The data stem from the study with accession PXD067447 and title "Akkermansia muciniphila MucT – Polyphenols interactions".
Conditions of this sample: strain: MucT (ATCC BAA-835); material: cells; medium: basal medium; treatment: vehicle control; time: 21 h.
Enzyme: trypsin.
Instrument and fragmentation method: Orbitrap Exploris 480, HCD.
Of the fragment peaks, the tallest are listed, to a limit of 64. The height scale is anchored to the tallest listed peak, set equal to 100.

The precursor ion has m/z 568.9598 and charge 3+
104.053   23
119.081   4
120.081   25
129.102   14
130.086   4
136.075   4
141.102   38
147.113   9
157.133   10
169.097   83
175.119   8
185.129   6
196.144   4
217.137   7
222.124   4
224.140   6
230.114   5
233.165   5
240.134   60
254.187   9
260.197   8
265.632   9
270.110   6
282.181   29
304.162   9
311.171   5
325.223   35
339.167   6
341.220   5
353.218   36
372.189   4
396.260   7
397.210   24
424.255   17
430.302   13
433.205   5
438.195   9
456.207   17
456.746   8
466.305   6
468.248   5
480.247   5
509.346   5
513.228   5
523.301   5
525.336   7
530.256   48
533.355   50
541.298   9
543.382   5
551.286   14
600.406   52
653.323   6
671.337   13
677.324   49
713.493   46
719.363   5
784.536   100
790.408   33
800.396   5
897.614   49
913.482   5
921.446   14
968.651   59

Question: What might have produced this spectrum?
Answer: TQAALDALMIFPEER, 0.99

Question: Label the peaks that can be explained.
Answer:
175.119	y1
304.162	y2
433.205	y3
530.256	y4
265.632	y4^2
677.324	y5
339.167	y5^2
790.408	y6
921.446	y7
230.114	b2
372.189	b4
671.337	b7
513.228	y4-NH3
468.248	b5-NH3
653.323	b7-H2O
104.053	M immonium
120.081	F immonium

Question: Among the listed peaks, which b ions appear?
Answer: b2, b4 and b7.